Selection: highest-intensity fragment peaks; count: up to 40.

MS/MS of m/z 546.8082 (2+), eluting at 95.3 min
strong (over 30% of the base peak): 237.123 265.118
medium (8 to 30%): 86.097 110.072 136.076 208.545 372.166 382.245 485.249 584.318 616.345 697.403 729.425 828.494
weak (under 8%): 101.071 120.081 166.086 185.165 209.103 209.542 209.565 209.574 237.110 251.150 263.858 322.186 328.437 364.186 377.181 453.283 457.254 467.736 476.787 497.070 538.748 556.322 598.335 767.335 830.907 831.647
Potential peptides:
- TYVIYAHLL	secure
Mods: none
Calculated monoisotopic mass: 1091.6015 Da
Intensity explained: 73%
Cleavages seen: 5 of 8
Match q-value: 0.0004
Protein match: Probable E3 ubiquitin-protein ligase HECTD2 (HECTD2, Q5U5R9)
Location: 246-254
Taxon: Homo sapiens
Assignments: y3 at 382.245, y4 at 453.283, y5 at 616.345, y6 at 729.425, y7 at 828.494, b2 at 265.118, b3 at 364.186, a2 at 237.123, int(AH) at 209.103, int(HL) at 251.150, int(AHL) at 322.186, int(YAH) at 372.166, int(IYAH) at 485.249, immonium L/I at 86.097, immonium H at 110.072, immonium Y at 136.076

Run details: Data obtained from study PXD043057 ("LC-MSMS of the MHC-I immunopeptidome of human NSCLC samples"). Origin (species): Homo sapiens. Frozen tumor tissue homogenized in CHAPS lysis buffer; MHC I complexes immunoprecipitated with W6/32 antibody beads, acid-eluted, peptides desalted on C18 stage tips; label-free nanoLC-MS/MS (C18, positive mode) on Q Exactive HF or Orbitrap Exploris 480. The sample: material: lung tumor tissue; clinical group: non-small cell lung carcinoma; extract: MHC class I immunoprecipitation (W6/32), eluted peptides. Undigested sample; no protease applied.